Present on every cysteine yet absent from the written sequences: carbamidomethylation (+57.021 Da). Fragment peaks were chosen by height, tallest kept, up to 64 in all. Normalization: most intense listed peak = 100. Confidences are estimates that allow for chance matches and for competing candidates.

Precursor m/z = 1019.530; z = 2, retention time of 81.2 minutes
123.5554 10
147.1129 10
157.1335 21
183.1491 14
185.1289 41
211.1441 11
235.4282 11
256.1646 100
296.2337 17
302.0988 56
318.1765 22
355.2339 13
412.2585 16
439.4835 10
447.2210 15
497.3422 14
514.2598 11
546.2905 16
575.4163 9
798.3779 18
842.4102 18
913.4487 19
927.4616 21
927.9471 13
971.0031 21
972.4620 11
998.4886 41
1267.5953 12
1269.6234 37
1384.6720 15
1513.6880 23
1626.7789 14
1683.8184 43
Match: AIAVGLEDGTISLHDVENGK
Probability correct: 0.99
Monoisotopic mass: 2037.0378 Da | Matched intensity: 75% | Backbone bonds with an ion: 14 of 19 | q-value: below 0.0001 | Order not fixed by the main ion series: A1-I2, G9-T10, S12-L13, H14-D15, N18-G19
Peak labels:
- y1, 147.1129
- a2, 157.1335
- b2, 185.1289
- b3, 256.1646
- int(EDG), 302.0988
- y3, 318.1765
- b4, 355.2339
- b5, 412.2585
- y4, 447.2210
- y5, 546.2905
- y7, 798.3779
- y16++, 842.4102
- b10, 927.4616
- y9, 998.4886
- y12, 1269.6234
- y13, 1384.6720
- y14, 1513.6880
- y15, 1626.7789
- y16, 1683.8184

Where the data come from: Sample species: Arabidopsis thaliana. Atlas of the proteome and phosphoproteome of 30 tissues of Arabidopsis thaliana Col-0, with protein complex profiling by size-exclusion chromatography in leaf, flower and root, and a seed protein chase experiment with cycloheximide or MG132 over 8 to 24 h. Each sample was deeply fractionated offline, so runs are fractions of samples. Recorded for this sample: strain: Columbia-0; genotype: wild type. Protein digestion was performed with trypsin. The peptide ions were fragmented by HCD; the mass spectrometer was Q Exactive HF.